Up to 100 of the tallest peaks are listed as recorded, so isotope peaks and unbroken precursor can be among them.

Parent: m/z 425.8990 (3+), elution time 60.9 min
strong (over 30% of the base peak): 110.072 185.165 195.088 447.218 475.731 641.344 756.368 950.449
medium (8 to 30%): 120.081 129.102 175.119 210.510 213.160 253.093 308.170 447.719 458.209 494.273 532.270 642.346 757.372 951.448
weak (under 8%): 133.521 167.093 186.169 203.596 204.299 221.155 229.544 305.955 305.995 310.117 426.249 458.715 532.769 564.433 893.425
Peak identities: y1 (175.119), y4 (494.273), y5 (641.344), y6 (756.368), y7 (893.425), y7++ (447.218), y8 (950.449), y8++ (475.731), y9++ (532.270), b2 (213.160), a2 (185.165), internal-GH-CO (167.093), internal-GH (195.088), internal-HD (253.093), internal-IGH (308.170), internal-GHD (310.117), imm(H) (110.072), imm(F) (120.081), a2 iso1 (186.169), y7++ iso1 (447.719), y9++ iso1 (532.769), y5 iso1 (642.346), y6 iso1 (757.372), y8 iso1 (951.448)
Plausible peptides: {"IVIGHDFTFAR": "99%"}
Bond coverage: 7 of 10; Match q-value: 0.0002; Source protein: Riboflavin biosynthesis protein (ribC, Q18BI2); Protein positions: 118-128; Taxon: Clostridioides difficile; Measured neutral mass: 1274.675 Da; Order taken from the database: I1-V2, T8-A10

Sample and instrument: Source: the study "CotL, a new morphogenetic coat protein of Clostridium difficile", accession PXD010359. The sample analysed here came from Clostridioides difficile 630. Sample details: strain: 630; material: spores; extract: total spore proteins, urea 8 M. Protein digestion was performed with trypsin. Recorded with HCD fragmentation (instrument: Q Exactive HF).